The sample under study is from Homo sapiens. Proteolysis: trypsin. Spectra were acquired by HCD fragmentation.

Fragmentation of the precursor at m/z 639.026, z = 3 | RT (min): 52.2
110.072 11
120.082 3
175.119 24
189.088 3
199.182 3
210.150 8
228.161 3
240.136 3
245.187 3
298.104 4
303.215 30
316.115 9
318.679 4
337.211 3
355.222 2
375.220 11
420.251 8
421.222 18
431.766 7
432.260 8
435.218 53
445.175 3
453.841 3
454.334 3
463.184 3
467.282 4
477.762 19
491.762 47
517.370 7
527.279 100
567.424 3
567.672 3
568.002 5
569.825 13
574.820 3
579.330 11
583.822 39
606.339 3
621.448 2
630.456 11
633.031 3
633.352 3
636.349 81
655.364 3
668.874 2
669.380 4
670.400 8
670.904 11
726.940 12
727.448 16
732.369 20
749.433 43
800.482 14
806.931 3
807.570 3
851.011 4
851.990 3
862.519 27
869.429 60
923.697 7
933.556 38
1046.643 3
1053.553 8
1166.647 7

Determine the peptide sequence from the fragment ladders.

At charge 3+, a precursor m/z of 639.026 gives a neutral mass of 1914.056 Da.

The y series goes from the C-terminus, and its starting value is water plus a proton (19.018):
y1 175.119: +156.101 = R
y2 303.215: +128.096 = K
y3 432.260: +129.045 = E
y4 579.330: +147.070 = F
y5 636.349: +57.019 = G
y6 749.433: +113.084 = L/I
y7 862.519: +113.086 = L/I
y8 933.556: +71.037 = A
y9 1046.643: +113.087 = L/I
Difference between MH+ and the last y ion: 868.42 = unidentified residues

b-ion series, N-terminus onward, starting at 1.007 (a proton):
b 316.115: +315.108 = a gap, perhaps E + W
b 463.184: +147.069 = F
b 732.369: +269.185 = a gap, perhaps L/I + R
b 869.429: +137.060 = H
b 1053.553: +184.124 = a gap, perhaps A + L/I
b 1166.647: +113.094 = L/I

These steps get as far as <gap 315.108>F<gap 269.185>HLALLGFEKR, leaving the gaps open. Read L as L or I.

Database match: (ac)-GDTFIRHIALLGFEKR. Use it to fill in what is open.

Gap 315.108 -> (ac)-GDT (315.107)
Gap 269.185 -> IR (269.185)
The whole peptide comes to 1914.048 Da, against 1914.056 measured.

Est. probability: 99%
Ions assigned:
175.119,y1
303.215,y2
432.260,y3
579.330,y4
636.349,y5
318.679,y5++
749.433,y6
375.220,y6++
862.519,y7
431.766,y7++
933.556,y8
467.282,y8++
1046.643,y9
670.400,y11++
726.940,y12++
800.482,y13++
851.011,y14++
567.672,y14+++
316.115,b3
463.184,b4
732.369,b6
869.429,b7
435.218,b7++
491.762,b8++
1053.553,b9
527.279,b9++
1166.647,b10
583.822,b10++
668.874,b12++
806.931,b14++
298.104,b3-H2O
445.175,b4-H2O
574.820,b10-H2O++
633.352,prec-NH3+++
110.072,imm H
120.082,imm F
568.002,y14+++ iso1
669.380,b12++ iso1
670.904,y11++ iso1
727.448,y12++ iso1